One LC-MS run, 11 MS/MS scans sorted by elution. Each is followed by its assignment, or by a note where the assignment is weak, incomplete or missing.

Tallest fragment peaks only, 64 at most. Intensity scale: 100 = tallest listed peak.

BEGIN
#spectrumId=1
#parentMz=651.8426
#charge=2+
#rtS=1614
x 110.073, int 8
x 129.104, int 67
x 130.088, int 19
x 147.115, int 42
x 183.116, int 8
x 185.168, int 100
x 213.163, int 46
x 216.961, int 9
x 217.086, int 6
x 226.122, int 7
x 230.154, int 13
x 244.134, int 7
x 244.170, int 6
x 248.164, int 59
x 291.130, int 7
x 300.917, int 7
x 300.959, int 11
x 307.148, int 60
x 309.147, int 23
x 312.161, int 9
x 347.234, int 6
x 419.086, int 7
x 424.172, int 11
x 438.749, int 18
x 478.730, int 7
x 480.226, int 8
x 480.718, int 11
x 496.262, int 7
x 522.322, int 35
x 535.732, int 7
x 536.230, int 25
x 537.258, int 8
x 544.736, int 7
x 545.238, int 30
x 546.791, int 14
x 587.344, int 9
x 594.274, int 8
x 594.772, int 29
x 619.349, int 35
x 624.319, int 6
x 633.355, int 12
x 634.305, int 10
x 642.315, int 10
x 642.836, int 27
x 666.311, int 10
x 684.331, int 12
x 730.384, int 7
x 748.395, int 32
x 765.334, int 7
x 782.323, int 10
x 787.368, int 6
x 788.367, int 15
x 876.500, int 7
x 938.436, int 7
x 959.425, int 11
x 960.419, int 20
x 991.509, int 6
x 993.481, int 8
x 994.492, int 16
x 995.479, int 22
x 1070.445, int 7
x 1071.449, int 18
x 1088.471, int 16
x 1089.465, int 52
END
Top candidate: (-18.01)-EVTDKEGNTVTK, likely
Explained peaks:
y1-H2O	129.104
y1-NH3	130.088
y1	147.115
a2	183.116
y2-H2O	230.154
y2	248.164
b3	312.161
y3	347.234
y8 2+	438.749
b9 2+	478.730
y9 2+	496.262
y10 2+	546.791
y6	619.349
parent-H2O 2+	642.836
b6	684.331
y7-H2O	730.384
y7	748.395
y8	876.500
b9-H2O	938.436

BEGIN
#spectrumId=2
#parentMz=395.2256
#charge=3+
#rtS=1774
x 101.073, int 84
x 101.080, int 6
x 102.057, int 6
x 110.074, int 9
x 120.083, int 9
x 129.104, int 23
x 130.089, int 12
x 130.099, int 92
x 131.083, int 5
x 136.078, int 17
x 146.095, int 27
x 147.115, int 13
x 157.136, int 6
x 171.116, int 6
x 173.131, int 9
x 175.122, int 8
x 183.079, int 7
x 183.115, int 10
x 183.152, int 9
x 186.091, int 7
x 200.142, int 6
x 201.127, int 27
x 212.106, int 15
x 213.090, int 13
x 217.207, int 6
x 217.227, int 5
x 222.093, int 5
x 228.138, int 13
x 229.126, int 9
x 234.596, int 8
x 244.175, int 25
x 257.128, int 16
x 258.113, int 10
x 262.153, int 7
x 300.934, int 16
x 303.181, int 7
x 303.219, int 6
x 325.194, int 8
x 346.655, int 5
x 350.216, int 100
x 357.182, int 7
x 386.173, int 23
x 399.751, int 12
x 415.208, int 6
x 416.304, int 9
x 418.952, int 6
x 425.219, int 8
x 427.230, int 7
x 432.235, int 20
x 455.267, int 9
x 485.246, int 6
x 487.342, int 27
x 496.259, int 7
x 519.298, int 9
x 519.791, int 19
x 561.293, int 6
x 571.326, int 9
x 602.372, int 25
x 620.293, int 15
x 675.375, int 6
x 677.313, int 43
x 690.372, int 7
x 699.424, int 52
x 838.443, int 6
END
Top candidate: (+57.02)-AQEVPDAIRK, likely
Explained peaks:
a1	101.073
imm. E	102.057
y1-H2O	129.104
y1-NH3	130.089
y1	147.115
y3-NH3 2+	200.142
internal PD	213.090
y4 2+	244.175
b2	257.128
internal QE	258.113
y2	303.219
y6 2+	350.216
internal QEV	357.182
b3	386.173
y7 2+	399.751
y3	416.304
y8-H2O 2+	455.267
b4	485.246
y4	487.342
y9-H2O 2+	519.298
y9-NH3 2+	519.791
y5	602.372
y6	699.424

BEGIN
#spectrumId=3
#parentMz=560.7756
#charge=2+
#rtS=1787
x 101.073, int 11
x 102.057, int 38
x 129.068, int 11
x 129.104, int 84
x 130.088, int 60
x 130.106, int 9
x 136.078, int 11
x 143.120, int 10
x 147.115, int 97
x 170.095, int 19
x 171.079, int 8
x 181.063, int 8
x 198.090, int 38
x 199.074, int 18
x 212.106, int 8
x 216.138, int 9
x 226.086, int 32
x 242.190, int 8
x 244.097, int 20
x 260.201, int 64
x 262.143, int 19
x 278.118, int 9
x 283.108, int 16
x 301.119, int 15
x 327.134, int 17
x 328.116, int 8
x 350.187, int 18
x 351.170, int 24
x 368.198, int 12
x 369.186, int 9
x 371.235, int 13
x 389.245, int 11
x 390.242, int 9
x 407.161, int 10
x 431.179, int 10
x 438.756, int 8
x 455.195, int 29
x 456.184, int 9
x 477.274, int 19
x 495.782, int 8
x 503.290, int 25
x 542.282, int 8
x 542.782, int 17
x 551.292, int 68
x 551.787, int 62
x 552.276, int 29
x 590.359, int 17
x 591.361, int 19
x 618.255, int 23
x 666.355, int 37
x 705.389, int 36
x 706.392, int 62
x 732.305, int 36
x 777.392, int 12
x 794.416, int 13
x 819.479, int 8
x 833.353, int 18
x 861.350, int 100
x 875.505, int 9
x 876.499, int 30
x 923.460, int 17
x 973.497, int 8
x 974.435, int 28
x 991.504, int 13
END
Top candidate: QS(-18.01)EQYNELK, very likely
Share of listed intensity explained: 60%
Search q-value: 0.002
Protein: UPF0342 protein BTBSAS_90085 (yheA, A0A1D2L2L8)
Protein positions: 18-26
Explained peaks:
a1	101.073
imm. E	102.057
y1-H2O	129.104
y1-NH3	130.088
y1-H2O isotope	130.106
imm. Y	136.078
y1	147.115
a2	170.095
internal S(-18.01)E-CO	171.079
b2-NH3	181.063
b2	198.090
internal S(-18.01)E	199.074
internal NE-H2O	226.086
y2-H2O	242.190
internal NE	244.097
y2	260.201
internal YN	278.118
b3	327.134
y3-H2O	371.235
y3	389.245
internal YNE	407.161
b4	455.195
y4	503.290
b5	618.255
y5	666.355
b6	732.305
y6-NH3	777.392
y6	794.416
a7	833.353
b7	861.350
y7	923.460
b8	974.435

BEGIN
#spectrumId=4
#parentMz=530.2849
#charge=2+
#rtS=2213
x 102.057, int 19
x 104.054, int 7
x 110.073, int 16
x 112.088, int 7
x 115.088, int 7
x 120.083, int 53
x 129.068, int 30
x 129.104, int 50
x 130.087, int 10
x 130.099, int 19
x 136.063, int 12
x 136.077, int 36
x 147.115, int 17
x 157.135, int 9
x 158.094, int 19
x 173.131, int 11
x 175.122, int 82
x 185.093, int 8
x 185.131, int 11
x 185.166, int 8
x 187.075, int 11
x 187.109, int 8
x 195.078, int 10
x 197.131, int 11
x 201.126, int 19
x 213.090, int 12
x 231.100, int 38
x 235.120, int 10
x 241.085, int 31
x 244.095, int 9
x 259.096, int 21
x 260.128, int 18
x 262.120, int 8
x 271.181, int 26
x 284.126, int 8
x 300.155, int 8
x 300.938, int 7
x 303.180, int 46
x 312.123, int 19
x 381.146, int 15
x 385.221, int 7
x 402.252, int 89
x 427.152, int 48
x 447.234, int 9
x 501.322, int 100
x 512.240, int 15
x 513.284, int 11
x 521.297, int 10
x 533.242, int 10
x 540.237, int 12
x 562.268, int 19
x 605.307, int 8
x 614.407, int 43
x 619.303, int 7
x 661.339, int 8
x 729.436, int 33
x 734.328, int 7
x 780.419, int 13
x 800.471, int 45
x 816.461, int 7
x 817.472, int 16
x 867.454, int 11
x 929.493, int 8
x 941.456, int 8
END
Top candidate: EEADIVVGAR at M+1, near certain
Share of listed intensity explained: 53%
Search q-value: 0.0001
Protein: Replication restart protein PriA (priA, A0A1D2LDI7)
Protein positions: 364-373
Explained peaks:
a1	102.057
imm. R-NH3	112.088
internal GA	129.068
y1-NH3	158.094
y1	175.122
internal AD	187.075
a2	231.100
b2-H2O	241.085
b2	259.096
y3	303.180
b3-H2O	312.123
y4-NH3	385.221
y4	402.252
b4-H2O	427.152
y5	501.322
b5-H2O	540.237
y6	614.407
y7	729.436
y8	800.471

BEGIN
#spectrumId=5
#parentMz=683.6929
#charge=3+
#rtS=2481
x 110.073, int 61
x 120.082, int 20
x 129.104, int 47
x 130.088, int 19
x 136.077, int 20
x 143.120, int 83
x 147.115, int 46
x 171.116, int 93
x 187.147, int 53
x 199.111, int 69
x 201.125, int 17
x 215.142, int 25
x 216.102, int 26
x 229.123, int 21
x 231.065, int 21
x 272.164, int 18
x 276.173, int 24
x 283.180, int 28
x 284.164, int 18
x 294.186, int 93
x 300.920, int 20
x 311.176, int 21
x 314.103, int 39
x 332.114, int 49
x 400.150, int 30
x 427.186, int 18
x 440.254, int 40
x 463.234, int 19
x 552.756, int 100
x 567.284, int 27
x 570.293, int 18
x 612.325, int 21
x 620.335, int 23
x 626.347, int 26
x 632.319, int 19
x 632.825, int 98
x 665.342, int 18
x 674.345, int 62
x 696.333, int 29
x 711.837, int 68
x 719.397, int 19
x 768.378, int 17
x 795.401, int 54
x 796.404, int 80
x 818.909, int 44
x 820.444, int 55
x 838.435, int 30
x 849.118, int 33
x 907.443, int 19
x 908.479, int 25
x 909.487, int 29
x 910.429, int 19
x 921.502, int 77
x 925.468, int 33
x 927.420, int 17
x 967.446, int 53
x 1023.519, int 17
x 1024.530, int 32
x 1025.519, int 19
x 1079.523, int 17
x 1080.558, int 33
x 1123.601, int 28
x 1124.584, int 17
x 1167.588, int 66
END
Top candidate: NTIDT(-18.01)SNVVVVSPDHGGVTR, long shot / NTIDTS(-18.01)NVVVVSPDHGGVTR, long shot / NTID(-18.01)TSNVVVVSPDHGGVTR, long shot
Same sequence; the site is what is uncertain.
Explained peaks (top candidate):
imm. H	110.073
b2	216.102
y2	276.173
b3-H2O	311.176
b4-NH3	427.186
y9 2+	463.234
y6	626.347
y8	838.435
y9-H2O	907.443
y18-H2O 2+	908.479
y9	925.468
y10	1024.530
y11	1123.601

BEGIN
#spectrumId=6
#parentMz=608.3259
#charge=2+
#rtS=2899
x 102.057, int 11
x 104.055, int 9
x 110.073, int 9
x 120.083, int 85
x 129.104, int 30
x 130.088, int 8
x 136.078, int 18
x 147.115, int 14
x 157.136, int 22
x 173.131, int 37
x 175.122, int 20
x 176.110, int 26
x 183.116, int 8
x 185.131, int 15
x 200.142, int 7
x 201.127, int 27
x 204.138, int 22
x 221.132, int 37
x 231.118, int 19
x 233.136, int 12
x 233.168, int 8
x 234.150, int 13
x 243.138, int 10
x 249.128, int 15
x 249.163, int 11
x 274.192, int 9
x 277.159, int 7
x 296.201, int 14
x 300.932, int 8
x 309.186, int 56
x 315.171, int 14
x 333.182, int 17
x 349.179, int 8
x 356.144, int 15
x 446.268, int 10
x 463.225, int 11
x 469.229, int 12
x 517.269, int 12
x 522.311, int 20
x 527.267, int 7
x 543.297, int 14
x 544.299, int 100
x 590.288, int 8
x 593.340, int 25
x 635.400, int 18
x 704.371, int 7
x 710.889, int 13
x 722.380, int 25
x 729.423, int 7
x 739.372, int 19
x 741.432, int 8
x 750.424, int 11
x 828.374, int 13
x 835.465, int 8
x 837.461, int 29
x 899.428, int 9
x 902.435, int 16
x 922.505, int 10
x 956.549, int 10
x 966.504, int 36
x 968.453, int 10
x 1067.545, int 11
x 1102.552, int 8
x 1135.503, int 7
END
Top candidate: LSIYYLNN(+0.98)SK, very likely
Share of listed intensity explained: 20%
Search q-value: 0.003
Explained peaks:
y1-H2O	129.104
y1-NH3	130.088
imm. Y	136.078
y1	147.115
a2	173.131
b2-H2O	183.116
b2	201.127
y2	234.150
b3-H2O	296.201
y3	349.179
y4	463.225
y6	739.372
y7	902.435
y9	1102.552

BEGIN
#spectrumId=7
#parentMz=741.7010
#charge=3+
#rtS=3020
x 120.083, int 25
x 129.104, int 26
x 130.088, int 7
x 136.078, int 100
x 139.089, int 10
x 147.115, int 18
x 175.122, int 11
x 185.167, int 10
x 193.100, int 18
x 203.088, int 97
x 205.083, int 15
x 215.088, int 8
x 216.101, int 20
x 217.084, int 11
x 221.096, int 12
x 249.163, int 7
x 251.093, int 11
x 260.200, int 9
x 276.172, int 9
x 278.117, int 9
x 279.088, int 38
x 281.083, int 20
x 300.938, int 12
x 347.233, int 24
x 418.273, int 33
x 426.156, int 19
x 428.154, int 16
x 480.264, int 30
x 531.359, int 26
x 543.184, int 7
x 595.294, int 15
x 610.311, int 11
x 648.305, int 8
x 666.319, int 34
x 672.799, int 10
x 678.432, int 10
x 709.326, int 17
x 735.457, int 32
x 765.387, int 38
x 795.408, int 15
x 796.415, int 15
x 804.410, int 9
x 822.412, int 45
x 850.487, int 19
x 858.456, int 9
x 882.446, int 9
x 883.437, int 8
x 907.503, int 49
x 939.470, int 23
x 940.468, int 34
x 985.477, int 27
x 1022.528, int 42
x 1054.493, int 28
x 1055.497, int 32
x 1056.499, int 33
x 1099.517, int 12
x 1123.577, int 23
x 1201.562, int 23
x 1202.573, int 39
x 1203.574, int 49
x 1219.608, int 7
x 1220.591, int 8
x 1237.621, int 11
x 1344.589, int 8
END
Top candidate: KTDTGYVGYNTDGDGFIASLK at M+1, near certain
Share of listed intensity explained: 53%
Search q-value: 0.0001
Protein: Shikimate dehydrogenase (NADP(+)) (aroE, A0A1D2LAQ0)
Protein positions: 91-111
Explained peaks:
imm. F	120.083
y1-H2O	129.104
y1-NH3	130.088
imm. Y	136.078
y1	147.115
internal GY-CO	193.100
internal NT	216.101
internal TD	217.084
internal GY	221.096
y2	260.200
internal YN	278.117
y3	347.233
y4	418.273
y5	531.359
y12-H2O 2+	610.311
b6-H2O	648.305
b6	666.319
y6	678.432
y7	735.457
b7	765.387
b8-H2O	804.410
b8	822.412
y8	850.487
y9	907.503
y18 2+	939.470
b9	985.477
y10	1022.528
b10	1099.517
y11	1123.577
y12-H2O	1219.608
y12-NH3	1220.591
y12	1237.621

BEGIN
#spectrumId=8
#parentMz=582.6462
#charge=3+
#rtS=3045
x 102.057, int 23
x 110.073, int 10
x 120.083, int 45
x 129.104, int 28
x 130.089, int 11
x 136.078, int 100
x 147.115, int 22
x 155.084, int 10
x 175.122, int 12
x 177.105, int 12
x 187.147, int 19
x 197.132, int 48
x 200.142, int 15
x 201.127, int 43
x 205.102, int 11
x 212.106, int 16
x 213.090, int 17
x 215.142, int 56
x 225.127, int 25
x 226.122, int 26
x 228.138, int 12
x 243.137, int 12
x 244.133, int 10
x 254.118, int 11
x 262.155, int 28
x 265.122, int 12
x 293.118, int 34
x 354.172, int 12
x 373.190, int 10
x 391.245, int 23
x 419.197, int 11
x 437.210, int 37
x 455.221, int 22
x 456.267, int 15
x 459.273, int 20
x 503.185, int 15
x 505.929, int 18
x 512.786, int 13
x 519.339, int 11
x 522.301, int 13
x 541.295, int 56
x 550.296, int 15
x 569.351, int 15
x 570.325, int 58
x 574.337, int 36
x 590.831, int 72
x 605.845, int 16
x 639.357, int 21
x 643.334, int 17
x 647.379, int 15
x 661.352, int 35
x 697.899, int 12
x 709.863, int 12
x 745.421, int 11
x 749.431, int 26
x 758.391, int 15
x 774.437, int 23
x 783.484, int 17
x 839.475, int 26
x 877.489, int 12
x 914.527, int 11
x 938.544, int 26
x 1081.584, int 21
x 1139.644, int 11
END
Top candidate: ELYEAPGAMTLITAHK at M+1, very likely
Share of listed intensity explained: 32%
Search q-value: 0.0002
Protein: Argininosuccinate synthase (argG, A0A1D2L779)
Protein positions: 269-284
Explained peaks:
a1	102.057
imm. H	110.073
y1-H2O	129.104
y1-NH3	130.089
imm. Y	136.078
y1	147.115
a2	215.142
b2-H2O	225.127
internal APG	226.122
b2	243.137
y4	456.267
internal MTLI	459.273
y5	569.351
y11 2+	570.325
y12 2+	605.845
y7	783.484
y8	914.527
y11	1139.644

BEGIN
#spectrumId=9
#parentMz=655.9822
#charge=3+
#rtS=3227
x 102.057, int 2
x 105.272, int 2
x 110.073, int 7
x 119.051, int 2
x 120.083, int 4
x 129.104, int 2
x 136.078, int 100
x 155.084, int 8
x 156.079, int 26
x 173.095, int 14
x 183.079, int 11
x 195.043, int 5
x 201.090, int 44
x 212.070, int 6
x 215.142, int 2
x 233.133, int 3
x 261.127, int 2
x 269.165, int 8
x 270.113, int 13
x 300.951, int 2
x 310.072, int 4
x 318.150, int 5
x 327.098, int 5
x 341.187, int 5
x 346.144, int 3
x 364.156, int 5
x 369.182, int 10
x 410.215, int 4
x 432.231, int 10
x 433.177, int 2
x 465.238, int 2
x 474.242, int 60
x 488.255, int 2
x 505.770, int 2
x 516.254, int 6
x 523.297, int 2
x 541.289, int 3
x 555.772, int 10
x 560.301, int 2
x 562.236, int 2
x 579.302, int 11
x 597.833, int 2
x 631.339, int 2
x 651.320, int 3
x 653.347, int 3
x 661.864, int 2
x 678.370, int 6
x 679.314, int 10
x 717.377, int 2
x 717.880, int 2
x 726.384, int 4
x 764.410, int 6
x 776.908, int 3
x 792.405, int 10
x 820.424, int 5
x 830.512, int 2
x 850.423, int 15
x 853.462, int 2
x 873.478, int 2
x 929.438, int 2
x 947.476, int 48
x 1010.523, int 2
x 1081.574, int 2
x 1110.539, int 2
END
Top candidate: N(-17.03)NDSTEQIAHELAHTFR, long shot / NN(-17.03)DSTEQIAHELAHTFR, long shot
Same sequence; the site is what is uncertain.
Explained peaks (top candidate):
imm. E	102.057
imm. H	110.073
imm. F	120.083
b2-NH3	195.043
b2	212.070
b3-NH3	310.072
b3	327.098
y8 2+	505.770
y9 2+	541.289
y4	560.301
y10 2+	597.833
y5	631.339
y11-NH3 2+	653.347
y11 2+	661.864
y12-H2O 2+	717.377
y12-H2O 2+ isotope	717.880
y12 2+	726.384
y13 2+	776.908
y14 2+	820.424
y7	873.478
y8	1010.523
y9	1081.574

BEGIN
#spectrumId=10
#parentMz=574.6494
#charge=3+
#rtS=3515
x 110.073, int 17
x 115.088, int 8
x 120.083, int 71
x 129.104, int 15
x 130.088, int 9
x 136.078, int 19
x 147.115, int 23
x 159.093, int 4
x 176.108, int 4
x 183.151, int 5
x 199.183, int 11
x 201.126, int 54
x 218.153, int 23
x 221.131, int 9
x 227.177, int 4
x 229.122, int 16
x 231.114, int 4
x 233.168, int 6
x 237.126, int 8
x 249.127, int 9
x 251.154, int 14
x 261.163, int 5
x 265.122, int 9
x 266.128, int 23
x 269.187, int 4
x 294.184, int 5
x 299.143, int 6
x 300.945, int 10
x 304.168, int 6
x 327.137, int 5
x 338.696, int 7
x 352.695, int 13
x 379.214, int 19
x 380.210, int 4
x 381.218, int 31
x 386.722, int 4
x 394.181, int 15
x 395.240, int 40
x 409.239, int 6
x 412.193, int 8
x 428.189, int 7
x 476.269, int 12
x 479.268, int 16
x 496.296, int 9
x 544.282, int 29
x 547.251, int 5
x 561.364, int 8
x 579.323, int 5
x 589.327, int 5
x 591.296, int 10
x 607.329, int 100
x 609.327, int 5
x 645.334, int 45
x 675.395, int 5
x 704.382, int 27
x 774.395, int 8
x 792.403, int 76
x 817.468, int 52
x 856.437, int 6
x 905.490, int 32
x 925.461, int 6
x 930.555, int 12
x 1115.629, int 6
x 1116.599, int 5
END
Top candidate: DLIHQPLIFTYYAK, very likely
Share of listed intensity explained: 84%
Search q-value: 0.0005
Explained peaks:
imm. H	110.073
imm. F	120.083
y1-H2O	129.104
y1-NH3	130.088
imm. Y	136.078
y1	147.115
internal LI-CO	199.183
a2	201.126
y2	218.153
internal FT-CO	221.131
internal LI	227.177
b2	229.122
internal FT-H2O	231.114
internal IF-CO	233.168
internal TY-CO	237.126
internal FT	249.127
internal IH	251.154
internal IF	261.163
internal TY	265.122
internal HQ	266.128
internal YY-CO	299.143
b5 2+	304.168
internal YY	327.137
b6 2+	352.695
internal IHQ	379.214
y3	381.218
internal FTY-H2O	394.181
b7 2+	409.239
internal FTY	412.193
internal TYY	428.189
internal IHQP	476.269
b4	479.268
y4	544.282
b5	607.329
y5	645.334
b6	704.382
y6-H2O	774.395
y6	792.403
b7	817.468
y7	905.490
b8	930.555
y9	1115.629

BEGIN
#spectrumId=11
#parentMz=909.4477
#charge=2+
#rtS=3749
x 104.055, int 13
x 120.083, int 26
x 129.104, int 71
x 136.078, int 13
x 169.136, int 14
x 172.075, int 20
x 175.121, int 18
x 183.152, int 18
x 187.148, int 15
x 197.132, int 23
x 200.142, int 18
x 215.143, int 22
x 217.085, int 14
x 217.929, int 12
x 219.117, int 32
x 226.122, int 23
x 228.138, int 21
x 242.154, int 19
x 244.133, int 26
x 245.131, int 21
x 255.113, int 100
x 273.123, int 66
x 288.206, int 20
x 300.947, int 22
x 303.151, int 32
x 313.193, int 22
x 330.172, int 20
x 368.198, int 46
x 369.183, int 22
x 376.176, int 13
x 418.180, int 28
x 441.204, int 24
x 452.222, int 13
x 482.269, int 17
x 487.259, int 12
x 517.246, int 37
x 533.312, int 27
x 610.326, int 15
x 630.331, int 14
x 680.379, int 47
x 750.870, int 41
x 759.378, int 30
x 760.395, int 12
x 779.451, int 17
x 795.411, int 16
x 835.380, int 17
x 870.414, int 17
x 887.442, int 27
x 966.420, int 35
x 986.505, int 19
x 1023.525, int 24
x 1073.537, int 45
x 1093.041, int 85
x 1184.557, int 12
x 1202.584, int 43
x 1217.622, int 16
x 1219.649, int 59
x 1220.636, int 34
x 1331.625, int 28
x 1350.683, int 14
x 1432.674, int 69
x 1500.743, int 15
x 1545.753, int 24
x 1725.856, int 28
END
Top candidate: NGTLTEESVQEIVDHF, near certain
Share of listed intensity explained: 48%
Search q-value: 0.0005
Specificity: one end was not made by the enzyme
Explained peaks:
imm. F	120.083
b2	172.075
internal TL-CO	187.148
internal TL-H2O	197.132
internal VQ-CO	200.142
internal TL	215.143
internal ES	217.085
internal VQ	228.138
a3	245.131
b3-H2O	255.113
b3	273.123
y2	303.151
b4-H2O	368.198
b4-NH3	369.183
y3	418.180
b5	487.259
y4	517.246
y5	630.331
y6	759.378
y7-NH3	870.414
y7	887.442
y8	986.505
y9	1073.537
y10-H2O	1184.557
y10	1202.584
y11	1331.625
y12	1432.674
y13	1545.753

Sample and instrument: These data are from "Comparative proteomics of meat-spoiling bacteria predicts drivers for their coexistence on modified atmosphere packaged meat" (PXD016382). Digestion was done with trypsin. Acquired on Q Exactive HF-X with HCD.